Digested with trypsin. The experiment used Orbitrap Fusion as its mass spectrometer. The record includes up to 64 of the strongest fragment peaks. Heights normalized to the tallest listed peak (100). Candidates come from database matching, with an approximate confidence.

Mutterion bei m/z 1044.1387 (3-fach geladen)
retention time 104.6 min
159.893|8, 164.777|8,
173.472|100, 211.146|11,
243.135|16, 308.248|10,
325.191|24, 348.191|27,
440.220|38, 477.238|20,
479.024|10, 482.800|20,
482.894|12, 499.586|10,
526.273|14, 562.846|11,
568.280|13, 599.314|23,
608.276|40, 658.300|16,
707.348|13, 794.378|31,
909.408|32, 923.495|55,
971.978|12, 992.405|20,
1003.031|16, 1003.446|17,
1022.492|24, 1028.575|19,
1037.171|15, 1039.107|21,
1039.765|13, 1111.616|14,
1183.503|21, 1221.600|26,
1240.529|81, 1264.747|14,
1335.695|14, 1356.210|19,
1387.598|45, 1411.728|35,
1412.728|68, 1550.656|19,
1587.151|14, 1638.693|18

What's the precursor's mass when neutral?
A neutral mass of 3129.394 Da follows from (m/z − 1.00728) × 3.

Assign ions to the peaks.
348.191 [y3 +NSK], 477.238 [y4 +E], 608.276 [y5 +M], 707.348 [y6 +V], 794.378 [y7 +S], 909.408 [y8 +D], 1022.492 [y9 +L], 1183.503 [y10 +C[+58.0055]], 1240.529 [y11 +G], 1387.598 [y12 +F], 1550.656 [y13 +Y], 243.135 [b2 +EL], 599.314 [b5 +LEN], 923.495 [b8 +PVQ], 211.146 [internal PI], 325.191 [internal PVQ], 440.220 [internal ENPV]

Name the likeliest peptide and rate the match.
ELLENPVQPINDMSYFGC[+58.0055]LDSVMENSK - 0.99

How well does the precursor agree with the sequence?
By calculation the m/z is 1044.1400, which means an error of -1.2 ppm.

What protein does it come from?
Talin-1 (Tln1, P26039), residues 1375 to 1401.

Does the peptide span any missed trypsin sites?
No.

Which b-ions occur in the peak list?
b2, b5 and b8.